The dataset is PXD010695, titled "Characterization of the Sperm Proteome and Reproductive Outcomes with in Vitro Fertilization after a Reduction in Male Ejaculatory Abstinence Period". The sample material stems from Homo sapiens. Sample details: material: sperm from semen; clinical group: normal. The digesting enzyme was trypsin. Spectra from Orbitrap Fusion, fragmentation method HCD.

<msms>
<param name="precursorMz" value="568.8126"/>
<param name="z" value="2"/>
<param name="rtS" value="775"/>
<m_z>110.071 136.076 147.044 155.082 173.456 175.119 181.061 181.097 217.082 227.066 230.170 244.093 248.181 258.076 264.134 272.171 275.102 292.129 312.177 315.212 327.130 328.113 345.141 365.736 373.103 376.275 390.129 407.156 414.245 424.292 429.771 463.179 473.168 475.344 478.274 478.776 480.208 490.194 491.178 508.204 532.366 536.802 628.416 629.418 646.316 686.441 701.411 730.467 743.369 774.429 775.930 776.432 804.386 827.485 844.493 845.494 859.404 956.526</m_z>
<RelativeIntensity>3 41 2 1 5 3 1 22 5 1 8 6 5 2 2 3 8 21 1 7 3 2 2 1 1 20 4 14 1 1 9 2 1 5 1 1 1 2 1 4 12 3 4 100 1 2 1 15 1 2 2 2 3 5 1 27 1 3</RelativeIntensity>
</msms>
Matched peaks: 376.28 -> y1, 475.34 -> y2, 532.37 -> y3, 629.42 -> y4, 315.21 -> y4++, 730.47 -> y5, 365.74 -> y5++, 845.49 -> y6, 292.13 -> b2, 407.16 -> b3, 508.20 -> b4, 827.49 -> y6-H2O, 414.25 -> y6-H2O++, 956.53 -> y7-NH3, 478.27 -> y7-H2O++, 275.10 -> b2-NH3, 390.13 -> b3-NH3, 490.19 -> b4-H2O, 491.18 -> b4-NH3, 264.13 -> a2, 480.21 -> a4, 155.08 -> PG internal, 217.08 -> DT internal, 244.09 -> QD internal, 327.13 -> QDT-H2O internal, 345.14 -> QDT internal, 136.08 -> imm. Y, 230.17 -> tag ion, 478.78 -> y7-H2O++ 13C
Interpretation: YQDTPGVK[+229.1629] (confidence 99%)
PTMs: a TMT 6/10/11-plex tag on K8
Calculated mass: 1135.6076 Da
Cleavages seen: 6 of 7
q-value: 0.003
Observed mass: 1135.611 Da